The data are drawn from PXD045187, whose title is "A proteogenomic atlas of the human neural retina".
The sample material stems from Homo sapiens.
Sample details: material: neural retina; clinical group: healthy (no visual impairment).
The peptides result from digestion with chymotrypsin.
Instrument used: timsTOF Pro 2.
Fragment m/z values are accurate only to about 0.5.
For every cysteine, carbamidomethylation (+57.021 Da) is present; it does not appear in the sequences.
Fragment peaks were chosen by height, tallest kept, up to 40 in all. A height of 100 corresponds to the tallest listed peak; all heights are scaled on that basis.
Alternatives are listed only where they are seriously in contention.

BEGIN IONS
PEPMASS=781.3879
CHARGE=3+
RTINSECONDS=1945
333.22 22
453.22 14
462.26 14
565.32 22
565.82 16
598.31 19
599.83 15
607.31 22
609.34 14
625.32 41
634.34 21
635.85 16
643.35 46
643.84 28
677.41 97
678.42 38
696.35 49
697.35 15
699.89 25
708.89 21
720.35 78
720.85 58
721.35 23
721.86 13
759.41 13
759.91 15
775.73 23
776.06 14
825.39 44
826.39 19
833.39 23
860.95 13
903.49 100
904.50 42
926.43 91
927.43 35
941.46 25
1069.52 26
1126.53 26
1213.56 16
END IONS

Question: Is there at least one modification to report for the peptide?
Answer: Nope.

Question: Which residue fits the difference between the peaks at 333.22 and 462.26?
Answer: Observed difference: 129.04. Matching residue: glutamate (E). Residue mass: 129.04.

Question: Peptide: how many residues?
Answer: Peptide length = 20 residues.

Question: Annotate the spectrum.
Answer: 333.22 y2 +KW; 462.26 y3 +E; 625.32 y4 +Y; 696.35 y5 +A; 825.39 y6 +E; 926.43 y7 +T; 1126.53 y9 +SL; 1213.56 y10 +S; 720.35 y12^2 +PE; 833.39 y14^2 +PE; 677.41 b6; 903.49 b8 +PE; 565.32 b10^2 +PE; 708.89 b13^2 +SSL; 759.41 b14^2 +T; 941.46 b17^2 +EAY; 1069.52 b19^2 +EK; 598.31 y10-H2O^2; 599.83 b11-H2O^2; 643.35 b12-H2O^2; 699.89 b13-H2O^2; 607.31 y10^2 or y4-H2O; 678.42 b6 M+1; 697.35 y5 M+1; 826.39 y6 M+1; 904.50 b8 M+1; 927.43 y7 M+1

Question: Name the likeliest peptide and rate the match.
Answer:
* IIDHVVPEPESSLTEAYEKW | confident

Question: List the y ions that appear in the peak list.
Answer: y2, y3, y4, y5, y6, y7, y9, y10, y12 and y14.

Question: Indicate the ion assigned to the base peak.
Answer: The identity of the m/z 903.49 peak is b8: the first 8 residues (IIDHVVPE), charge 1+.

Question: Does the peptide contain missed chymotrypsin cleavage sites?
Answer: missed=2; after L13 and Y17.

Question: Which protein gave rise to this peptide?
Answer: Dihydropyrimidinase-related protein 3 (DPYSL3, Q14195), residues 104 to 123.